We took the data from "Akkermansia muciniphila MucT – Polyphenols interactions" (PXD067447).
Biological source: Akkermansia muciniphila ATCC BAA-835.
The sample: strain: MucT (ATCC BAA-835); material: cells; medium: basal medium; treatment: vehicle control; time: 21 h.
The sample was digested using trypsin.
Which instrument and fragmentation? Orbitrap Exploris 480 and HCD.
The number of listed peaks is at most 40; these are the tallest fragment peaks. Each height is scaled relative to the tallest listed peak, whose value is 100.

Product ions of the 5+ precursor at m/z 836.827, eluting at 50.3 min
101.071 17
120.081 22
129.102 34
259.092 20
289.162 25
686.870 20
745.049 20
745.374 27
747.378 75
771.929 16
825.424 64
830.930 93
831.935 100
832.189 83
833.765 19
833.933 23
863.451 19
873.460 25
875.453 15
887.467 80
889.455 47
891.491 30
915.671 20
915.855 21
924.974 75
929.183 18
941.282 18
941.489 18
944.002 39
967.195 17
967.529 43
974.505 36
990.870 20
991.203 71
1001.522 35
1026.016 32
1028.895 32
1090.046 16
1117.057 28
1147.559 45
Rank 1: AREANVYRLAEVSSNIIDQCVAQGVPFGREYGGLLDNR
Reliability: highly likely
Close rivals: none in contention
Modified residues: none | Theoretical neutral mass: 4179.0920 Da | Source protein: succinate dehydrogenase (Amuc_0985, B2UQS9) | Taxon: Akkermansia muciniphila | Order not shown by the fragments: A1-V12, S13-N15, G24-V25, P26-D36, N37-R38
Fragment matches: imm Q 101.071, imm F 120.081, y2 289.162, b12(2+) 686.870, b20(3+) 745.049, y13(2+) 747.378, y15(2+) 825.424, b15(2+) 830.930, b16(2+) 887.467, y16(2+) 889.455, y17(2+) 924.974, b17(2+) 944.002, y18(2+) 974.505, b18(2+) 1001.522, y19(2+) 1026.016, y20(2+) 1090.046, b20(2+) 1117.057, y21(2+) 1147.559